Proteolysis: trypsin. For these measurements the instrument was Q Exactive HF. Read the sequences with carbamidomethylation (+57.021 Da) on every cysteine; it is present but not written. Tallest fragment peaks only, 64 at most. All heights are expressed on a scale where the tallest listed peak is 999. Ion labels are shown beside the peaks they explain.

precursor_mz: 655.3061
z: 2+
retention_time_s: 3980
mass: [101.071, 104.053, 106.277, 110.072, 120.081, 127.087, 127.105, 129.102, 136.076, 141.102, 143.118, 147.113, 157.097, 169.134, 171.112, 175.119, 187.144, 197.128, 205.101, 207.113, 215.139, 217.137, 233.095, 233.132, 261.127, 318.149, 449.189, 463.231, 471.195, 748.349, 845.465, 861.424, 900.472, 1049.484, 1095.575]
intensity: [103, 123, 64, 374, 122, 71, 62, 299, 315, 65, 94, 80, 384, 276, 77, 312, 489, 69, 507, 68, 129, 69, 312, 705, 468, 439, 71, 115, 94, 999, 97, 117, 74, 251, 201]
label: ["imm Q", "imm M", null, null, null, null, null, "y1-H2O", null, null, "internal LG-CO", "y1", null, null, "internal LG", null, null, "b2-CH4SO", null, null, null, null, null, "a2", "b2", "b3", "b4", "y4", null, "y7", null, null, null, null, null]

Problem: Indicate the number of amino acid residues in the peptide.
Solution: Peptide length = 12 residues.

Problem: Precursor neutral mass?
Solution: Computed: 1308.598 Da. Method: (m/z − 1.00728) × 2.

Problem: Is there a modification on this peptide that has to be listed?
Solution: Yes. Reportable: oxidation on M1.

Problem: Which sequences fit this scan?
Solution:
1) M[Oxidation]LGMLPGMGQMK	0.90

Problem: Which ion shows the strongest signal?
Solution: The ion y7 accounts for m/z 748.349: the last 7 residues (PGMGQMK), charge 1+.

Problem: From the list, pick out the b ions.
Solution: b2, b3 and b4.